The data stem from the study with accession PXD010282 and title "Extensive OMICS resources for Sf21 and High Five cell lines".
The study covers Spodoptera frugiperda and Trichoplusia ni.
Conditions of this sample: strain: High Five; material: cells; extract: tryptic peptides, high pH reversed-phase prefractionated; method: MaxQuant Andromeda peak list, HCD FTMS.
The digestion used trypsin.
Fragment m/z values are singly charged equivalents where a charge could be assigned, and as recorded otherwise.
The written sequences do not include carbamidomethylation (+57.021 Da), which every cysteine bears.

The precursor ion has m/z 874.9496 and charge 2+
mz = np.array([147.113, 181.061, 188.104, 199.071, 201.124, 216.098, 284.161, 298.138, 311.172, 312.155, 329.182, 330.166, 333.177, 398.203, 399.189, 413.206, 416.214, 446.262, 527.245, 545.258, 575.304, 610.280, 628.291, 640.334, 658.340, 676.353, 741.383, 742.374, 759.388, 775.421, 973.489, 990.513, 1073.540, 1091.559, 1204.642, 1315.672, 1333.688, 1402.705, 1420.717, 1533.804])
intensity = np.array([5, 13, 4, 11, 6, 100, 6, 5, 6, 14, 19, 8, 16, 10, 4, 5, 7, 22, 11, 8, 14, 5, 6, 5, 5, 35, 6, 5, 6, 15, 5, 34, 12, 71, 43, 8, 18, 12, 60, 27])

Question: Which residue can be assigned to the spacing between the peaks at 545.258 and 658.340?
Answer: Difference 113.082, in line with leucine or isoleucine (L/I) (residue mass 113.084).

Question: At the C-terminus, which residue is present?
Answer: Lysine, K.

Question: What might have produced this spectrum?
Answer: SQLSELTNTVTELGEK 0.99

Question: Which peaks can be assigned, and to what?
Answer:
y1 147.113
a2 188.104
b2-17 199.071
internal LS 201.124
b2 216.098
b3-18 311.172
b3-17 312.155
b3 329.182
internal LSE 330.166
y3 333.177
b4-18 398.203
b4-17 399.189
b4 416.214
y4 446.262
b5-18 527.245
b5 545.258
y5 575.304
b6-18 640.334
b6 658.340
y6 676.353
b7-18 741.383
b7 759.388
y7 775.421
y9-17 973.489
y9 990.513
b10 1073.540
y10 1091.559
y11 1204.642
y12-18 1315.672
y12 1333.688
y13-18 1402.705
y13 1420.717
y14 1533.804